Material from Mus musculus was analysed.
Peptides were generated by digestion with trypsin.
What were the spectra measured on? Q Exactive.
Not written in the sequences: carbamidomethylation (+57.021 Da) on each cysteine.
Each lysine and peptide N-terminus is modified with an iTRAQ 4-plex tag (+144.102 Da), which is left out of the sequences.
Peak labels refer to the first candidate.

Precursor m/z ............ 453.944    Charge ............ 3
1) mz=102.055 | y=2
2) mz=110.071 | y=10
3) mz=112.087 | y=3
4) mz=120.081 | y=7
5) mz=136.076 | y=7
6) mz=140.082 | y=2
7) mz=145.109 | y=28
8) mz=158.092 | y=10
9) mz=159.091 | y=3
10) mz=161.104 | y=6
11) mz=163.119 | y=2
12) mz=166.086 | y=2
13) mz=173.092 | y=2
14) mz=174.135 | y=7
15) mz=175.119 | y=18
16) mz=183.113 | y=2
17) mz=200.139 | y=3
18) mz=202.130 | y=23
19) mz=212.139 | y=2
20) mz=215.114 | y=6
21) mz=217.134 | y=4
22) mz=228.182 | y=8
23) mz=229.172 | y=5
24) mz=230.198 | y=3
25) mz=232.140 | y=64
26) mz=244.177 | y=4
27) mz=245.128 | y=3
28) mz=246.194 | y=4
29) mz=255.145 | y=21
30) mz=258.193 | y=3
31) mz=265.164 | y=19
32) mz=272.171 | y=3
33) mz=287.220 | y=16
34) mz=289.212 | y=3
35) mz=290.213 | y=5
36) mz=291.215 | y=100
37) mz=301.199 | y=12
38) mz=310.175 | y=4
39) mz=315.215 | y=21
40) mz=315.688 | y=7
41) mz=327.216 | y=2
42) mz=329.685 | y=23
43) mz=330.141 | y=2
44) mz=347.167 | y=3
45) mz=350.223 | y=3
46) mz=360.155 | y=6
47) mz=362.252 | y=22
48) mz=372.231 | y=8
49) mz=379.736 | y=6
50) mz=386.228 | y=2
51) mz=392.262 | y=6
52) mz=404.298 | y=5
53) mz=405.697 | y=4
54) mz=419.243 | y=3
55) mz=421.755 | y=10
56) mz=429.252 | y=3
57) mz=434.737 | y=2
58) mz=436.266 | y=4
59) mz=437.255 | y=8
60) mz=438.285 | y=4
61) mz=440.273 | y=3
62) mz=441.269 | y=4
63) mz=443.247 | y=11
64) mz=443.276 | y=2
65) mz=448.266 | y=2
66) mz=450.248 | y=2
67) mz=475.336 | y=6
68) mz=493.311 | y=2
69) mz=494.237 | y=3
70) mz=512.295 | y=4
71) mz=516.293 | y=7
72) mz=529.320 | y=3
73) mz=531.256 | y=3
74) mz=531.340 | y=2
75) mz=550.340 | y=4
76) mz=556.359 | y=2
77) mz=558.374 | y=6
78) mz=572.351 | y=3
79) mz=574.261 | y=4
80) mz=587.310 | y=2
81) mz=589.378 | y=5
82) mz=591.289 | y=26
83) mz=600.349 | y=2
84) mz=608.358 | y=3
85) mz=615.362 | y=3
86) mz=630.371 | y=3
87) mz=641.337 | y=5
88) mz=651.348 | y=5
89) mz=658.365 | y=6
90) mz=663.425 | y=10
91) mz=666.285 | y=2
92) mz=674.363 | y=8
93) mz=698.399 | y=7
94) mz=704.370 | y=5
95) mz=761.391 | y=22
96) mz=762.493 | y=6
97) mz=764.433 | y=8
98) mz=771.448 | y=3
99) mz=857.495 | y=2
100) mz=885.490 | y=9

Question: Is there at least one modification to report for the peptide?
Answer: Negative.

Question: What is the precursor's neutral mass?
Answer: Neutral mass: 1358.810 Da; formula: (m/z − 1.00728) × 3.

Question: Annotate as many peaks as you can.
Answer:
mz,ion
291.22,y1
145.11,cleaved tag
329.69,b4++
362.25,y2
265.16,b3++
443.25,b6++
885.49,b6
658.37,b4
475.34,y3
641.34,b4-NH3
589.38,y4
512.30,b3-NH3
258.19,b1
112.09,immonium R-NH3
771.45,b5
230.20,a1
630.37,a4
529.32,b3
572.35,y4-NH3
448.27,parent-NH3+++
386.23,b5++
857.50,a6
434.74,b6-NH3++
102.06,immonium E

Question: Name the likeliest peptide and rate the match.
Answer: LRDEINLAK
How sure: 0.99

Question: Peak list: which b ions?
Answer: b1, b3, b4, b5 and b6.